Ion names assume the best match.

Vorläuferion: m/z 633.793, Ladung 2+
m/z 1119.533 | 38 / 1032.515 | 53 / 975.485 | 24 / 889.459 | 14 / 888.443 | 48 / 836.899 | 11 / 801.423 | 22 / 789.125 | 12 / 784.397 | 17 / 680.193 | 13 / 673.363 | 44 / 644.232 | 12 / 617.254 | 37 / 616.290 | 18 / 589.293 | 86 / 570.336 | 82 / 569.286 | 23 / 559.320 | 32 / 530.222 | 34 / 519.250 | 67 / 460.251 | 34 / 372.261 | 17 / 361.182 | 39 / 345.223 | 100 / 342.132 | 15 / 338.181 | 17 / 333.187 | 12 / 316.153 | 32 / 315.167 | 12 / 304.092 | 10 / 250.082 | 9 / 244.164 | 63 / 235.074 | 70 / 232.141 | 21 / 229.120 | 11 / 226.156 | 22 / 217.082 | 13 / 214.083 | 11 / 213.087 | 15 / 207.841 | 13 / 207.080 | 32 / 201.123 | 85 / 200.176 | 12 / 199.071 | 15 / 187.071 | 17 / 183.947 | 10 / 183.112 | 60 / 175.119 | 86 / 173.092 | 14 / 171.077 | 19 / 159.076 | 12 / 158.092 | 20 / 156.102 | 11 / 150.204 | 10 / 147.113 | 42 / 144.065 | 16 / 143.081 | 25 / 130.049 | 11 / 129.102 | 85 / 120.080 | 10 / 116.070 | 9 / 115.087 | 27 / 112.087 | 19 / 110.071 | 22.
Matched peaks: 175.119 y1 +R, 345.223 y3 +GL, 460.251 y4 +D, 559.320 y5 +V, 673.363 y6 +N, 801.423 y7 +Q, 888.443 y8 +S, 975.485 y9 +S, 1032.515 y10 +G, 1119.533 y11 +S, 235.074 b2 +M(+15.99)S, 158.092 y1-NH3, 784.397 y7-NH3, 171.077 b2-CH4SO, 530.222 b6-CH4SO, 207.080 a2, 112.087 Imm-R-NH3
Proposed sequence: M(+15.99)SGSSQNVDGLR 99%
Backbone bonds with an ion: 10 of 11
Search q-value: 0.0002
Neutral mass: 1265.571 Da
Order taken from the database: G10-L11

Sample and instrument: Cleavage enzyme: trypsin. Precursors were fragmented using HCD; instrument: Q Exactive.